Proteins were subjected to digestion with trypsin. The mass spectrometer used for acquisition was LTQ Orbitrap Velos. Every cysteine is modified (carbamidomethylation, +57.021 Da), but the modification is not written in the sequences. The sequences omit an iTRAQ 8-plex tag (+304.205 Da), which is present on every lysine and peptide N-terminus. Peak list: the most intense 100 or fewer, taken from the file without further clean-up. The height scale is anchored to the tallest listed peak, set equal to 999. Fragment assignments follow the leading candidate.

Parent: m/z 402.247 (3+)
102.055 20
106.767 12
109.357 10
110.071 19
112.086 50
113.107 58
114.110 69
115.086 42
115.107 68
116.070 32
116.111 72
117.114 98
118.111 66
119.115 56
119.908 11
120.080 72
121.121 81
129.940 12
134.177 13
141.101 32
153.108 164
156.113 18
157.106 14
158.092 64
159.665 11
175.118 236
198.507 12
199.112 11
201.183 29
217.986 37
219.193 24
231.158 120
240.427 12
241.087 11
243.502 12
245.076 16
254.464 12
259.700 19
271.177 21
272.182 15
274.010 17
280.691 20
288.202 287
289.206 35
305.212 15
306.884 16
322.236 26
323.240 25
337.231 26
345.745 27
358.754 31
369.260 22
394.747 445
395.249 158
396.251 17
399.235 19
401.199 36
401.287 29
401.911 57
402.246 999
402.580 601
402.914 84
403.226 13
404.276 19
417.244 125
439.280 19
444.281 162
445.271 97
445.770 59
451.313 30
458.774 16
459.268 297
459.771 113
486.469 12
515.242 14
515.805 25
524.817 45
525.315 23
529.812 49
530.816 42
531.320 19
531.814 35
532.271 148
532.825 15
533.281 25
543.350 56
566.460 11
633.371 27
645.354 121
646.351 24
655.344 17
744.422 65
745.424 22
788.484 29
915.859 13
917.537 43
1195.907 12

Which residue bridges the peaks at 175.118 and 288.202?
Between the peaks lies a gap of 113.084, matching leucine or isoleucine (L/I), for which the residue mass is 113.084.

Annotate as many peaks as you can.
175.118	y1 +R
288.202	y2 +L
417.244	y3 +E
645.354	y5 +VE
744.422	y6 +V
231.158	b1 2+ +R
280.691	b2 2+ +V
788.484	b4 +VE
394.747	b4 2+
917.537	b5 +E
459.268	b5 2+
515.805	b6 2+ +L
157.106	y1-H2O
158.092	y1-NH3
271.177	y2-NH3
399.235	y3-H2O
543.350	b2-NH3
402.246	p 3+
102.055	immonium E
112.086	immonium R-NH3
305.212	cleaved tag
113.107	reporter ion
114.110	reporter ion
115.107	reporter ion
116.111	reporter ion
117.114	reporter ion
118.111	reporter ion
119.115	reporter ion
121.121	reporter ion
289.206	y2 isotope
395.249	b4 2+ isotope
402.580	p 3+ isotope
402.914	p 3+ 2nd isotope
459.771	b5 2+ isotope
745.424	y6 isotope

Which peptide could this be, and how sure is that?
RVVEELR
Chance of being right: 95%

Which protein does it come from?
Zinc finger ZPR1-type domain-containing protein (PTTT1_LOCUS27904, A0A8J9SY57), residues 154 to 160.

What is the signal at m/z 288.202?
m/z 288.202, ion y2, the last 2 residues (LR), charge 1+.

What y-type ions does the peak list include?
y1, y2, y3, y5 and y6.

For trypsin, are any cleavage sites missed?
Missed cleavage count: 1; located after R1.